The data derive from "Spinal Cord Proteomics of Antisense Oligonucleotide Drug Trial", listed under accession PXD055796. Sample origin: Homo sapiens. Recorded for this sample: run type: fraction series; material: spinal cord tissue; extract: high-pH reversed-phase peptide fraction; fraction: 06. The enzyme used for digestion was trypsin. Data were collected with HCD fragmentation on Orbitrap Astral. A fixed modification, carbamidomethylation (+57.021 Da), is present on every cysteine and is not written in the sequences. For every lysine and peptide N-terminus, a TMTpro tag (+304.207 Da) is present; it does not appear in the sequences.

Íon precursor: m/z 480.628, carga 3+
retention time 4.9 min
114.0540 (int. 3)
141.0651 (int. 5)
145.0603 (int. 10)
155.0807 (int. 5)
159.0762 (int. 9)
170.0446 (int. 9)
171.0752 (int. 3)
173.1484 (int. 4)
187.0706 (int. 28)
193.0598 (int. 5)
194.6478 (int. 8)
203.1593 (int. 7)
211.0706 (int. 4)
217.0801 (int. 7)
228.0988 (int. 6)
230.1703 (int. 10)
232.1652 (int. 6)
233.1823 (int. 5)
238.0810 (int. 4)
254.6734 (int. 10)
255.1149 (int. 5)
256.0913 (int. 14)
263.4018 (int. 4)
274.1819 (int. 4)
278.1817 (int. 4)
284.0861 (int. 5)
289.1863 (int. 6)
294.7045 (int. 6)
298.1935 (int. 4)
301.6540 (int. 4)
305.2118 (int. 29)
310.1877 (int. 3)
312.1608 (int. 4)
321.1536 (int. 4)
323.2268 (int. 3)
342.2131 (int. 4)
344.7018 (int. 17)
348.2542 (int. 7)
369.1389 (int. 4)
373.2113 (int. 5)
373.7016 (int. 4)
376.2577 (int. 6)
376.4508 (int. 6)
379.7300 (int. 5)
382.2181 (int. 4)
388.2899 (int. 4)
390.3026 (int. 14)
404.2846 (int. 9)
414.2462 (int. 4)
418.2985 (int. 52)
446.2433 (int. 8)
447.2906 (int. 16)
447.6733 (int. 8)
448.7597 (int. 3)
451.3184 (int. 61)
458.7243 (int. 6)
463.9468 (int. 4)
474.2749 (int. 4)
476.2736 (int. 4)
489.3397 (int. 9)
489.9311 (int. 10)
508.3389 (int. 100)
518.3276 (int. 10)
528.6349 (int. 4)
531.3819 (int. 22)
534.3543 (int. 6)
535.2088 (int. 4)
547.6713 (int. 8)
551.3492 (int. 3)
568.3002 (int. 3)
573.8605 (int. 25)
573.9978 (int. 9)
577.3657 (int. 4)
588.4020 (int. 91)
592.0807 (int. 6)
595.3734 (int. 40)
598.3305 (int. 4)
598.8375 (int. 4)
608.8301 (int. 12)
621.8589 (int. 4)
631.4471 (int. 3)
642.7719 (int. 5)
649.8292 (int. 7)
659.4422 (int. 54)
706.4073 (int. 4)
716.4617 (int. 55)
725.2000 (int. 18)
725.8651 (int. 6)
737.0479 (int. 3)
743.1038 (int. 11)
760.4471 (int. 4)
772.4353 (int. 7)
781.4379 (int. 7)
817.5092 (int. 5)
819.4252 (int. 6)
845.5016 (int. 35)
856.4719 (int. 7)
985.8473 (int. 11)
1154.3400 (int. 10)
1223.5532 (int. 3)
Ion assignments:
451.3184 → y1 +K
508.3389 → y2 +G
254.6734 → y2²⁺
595.3734 → y3 +S
298.1935 → y3²⁺
781.4379 → y5 +GE
418.2985 → b1 +L
531.3819 → b2 +L
588.4020 → b3 +G
659.4422 → b4 +A
716.4617 → b5 +G
845.5016 → b6 +E
577.3657 → y3-H2O
289.1863 → y3-H2O²⁺
706.4073 → y4-H2O
382.2181 → y5-H2O²⁺
446.2433 → y7-H2O²⁺
390.3026 → a1
631.4471 → a4
817.5092 → a6
145.0603 → internal SG
159.0762 → internal GE-CO
187.0706 → internal GE
217.0801 → internal ES
305.2118 → cleaved tag
Best match: LLGAGESGK
Probability correct: 99%
Other candidates: none close
PTMs: only the fixed ones | Intensity explained: 58% | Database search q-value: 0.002 | Measured neutral mass: 1438.862 Da